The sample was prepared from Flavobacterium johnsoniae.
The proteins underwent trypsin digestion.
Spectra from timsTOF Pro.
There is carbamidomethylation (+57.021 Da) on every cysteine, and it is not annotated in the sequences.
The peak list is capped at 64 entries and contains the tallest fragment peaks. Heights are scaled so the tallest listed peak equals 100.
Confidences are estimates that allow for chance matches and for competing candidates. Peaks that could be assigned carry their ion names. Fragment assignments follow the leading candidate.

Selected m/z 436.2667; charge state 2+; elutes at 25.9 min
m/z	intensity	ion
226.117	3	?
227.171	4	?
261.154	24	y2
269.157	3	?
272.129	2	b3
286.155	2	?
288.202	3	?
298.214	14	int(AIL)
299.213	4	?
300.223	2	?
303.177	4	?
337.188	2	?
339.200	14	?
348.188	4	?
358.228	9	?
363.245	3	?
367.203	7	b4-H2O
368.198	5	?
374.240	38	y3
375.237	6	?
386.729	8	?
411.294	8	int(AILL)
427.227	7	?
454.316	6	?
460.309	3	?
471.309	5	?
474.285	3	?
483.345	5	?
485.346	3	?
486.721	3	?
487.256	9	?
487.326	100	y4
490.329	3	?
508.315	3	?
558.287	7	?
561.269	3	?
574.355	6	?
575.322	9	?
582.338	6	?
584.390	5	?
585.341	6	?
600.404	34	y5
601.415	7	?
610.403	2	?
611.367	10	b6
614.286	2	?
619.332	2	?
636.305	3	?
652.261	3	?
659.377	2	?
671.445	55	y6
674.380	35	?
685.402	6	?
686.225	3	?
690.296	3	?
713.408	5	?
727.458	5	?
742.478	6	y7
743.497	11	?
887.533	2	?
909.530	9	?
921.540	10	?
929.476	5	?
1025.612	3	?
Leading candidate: EAAILLNK, probability 99%
Modified residues: none
Chemical formula: C39H70N10O12
Explained intensity: 51%
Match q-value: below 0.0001
Precursor neutral mass: 870.519 Da
Order not shown by the fragments: N7-K8